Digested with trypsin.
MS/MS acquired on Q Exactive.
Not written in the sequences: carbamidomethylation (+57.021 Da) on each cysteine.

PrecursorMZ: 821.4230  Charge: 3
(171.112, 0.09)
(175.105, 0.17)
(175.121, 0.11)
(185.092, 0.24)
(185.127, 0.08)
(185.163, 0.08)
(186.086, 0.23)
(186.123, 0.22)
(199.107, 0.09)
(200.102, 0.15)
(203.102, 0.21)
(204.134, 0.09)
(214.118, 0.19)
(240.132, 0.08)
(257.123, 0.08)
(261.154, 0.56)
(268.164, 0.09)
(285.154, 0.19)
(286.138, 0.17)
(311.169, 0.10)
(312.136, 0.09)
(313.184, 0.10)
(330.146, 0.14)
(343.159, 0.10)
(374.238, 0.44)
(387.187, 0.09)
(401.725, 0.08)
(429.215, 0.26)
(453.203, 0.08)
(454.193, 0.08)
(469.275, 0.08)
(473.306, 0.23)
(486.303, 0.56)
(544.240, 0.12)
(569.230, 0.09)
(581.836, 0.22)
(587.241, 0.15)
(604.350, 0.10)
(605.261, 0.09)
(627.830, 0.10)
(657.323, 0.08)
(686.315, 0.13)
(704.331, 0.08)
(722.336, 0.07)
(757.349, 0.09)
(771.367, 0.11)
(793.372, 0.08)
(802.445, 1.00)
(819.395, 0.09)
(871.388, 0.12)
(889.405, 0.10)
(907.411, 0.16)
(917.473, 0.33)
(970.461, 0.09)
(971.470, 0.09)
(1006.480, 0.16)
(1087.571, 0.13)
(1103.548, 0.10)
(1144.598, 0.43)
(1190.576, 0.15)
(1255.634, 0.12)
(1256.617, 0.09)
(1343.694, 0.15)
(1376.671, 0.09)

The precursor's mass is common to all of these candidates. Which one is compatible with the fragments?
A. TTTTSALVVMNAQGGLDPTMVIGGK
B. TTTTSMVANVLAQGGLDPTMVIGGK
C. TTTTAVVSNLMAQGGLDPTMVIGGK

Choose B, TTTTSMVANVLAQGGLDPTMVIGGK. b and y ions that find a matching peak: 12 for A, 16 for B and 12 for C.

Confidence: very strong
Fragment ions:
| m/z | ion |
|---|---|
| 171.112 | int VA |
| 175.105 | a2 |
| 185.092 | b2-18 |
| 185.127 | int LA |
| 186.086 | int AN |
| 186.123 | y2-18 |
| 199.107 | int PT |
| 200.102 | int AQ |
| 203.102 | b2 |
| 204.134 | y2 |
| 214.118 | int NV |
| 257.123 | int AQG |
| 261.154 | y3 |
| 285.154 | int VAN |
| 286.138 | b3-18 |
| 312.136 | int PTM-18 |
| 313.184 | int LAQ |
| 330.146 | int PTM |
| 343.159 | int GGLD |
| 374.238 | y4 |
| 387.187 | b4-18 |
| 401.725 | y8(2+) |
| 429.215 | int PTMV |
| 473.306 | y5 |
| 604.350 | y6 |
| 605.261 | b6-18 |
| 627.830 | y13-18(2+) |
| 704.331 | b7-18 |
| 722.336 | b7 |
| 793.372 | b8 |
| 802.445 | y8 |
| 889.405 | b9-18 |
| 907.411 | b9 |
| 917.473 | y9 |
| 1006.480 | b10 |
| 1087.571 | y11 |
| 1144.598 | y12 |
| 1255.634 | y13-17 |
| 1343.694 | y14 |